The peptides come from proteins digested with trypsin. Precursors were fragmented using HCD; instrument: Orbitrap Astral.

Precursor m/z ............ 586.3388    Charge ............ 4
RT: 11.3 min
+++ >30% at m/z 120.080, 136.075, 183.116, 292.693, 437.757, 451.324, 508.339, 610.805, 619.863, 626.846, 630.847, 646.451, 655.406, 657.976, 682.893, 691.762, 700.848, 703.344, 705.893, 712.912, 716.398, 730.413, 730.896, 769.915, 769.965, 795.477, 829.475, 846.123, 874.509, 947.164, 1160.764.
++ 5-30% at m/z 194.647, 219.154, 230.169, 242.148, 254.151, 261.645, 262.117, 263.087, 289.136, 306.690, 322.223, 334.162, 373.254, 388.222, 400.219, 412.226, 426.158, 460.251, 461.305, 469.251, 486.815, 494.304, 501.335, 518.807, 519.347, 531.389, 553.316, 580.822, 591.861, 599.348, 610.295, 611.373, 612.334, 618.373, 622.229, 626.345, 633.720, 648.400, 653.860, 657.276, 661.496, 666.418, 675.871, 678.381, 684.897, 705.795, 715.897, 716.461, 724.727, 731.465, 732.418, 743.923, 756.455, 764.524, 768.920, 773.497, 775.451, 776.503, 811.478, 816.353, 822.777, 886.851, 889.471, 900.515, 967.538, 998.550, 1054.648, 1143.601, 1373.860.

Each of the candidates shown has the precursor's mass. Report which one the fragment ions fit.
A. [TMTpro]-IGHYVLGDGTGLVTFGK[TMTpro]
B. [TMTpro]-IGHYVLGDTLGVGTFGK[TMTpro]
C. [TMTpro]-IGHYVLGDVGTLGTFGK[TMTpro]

Answer: B
Count of matched b and y ions: 11 for A, 13 for B and 11 for C.

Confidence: 99%
Fragment ions: 451.324 y1, 508.339 y2, 655.406 y3, 756.455 y4, 678.381 y11++, 306.690 b3++, 775.451 b4, 388.222 b4++, 874.509 b5, 437.757 b5++, 494.304 b6++, 630.847 b9++, 715.897 b11++, 795.477 y5-H2O, 120.080 Imm-F, 136.075 Imm-Y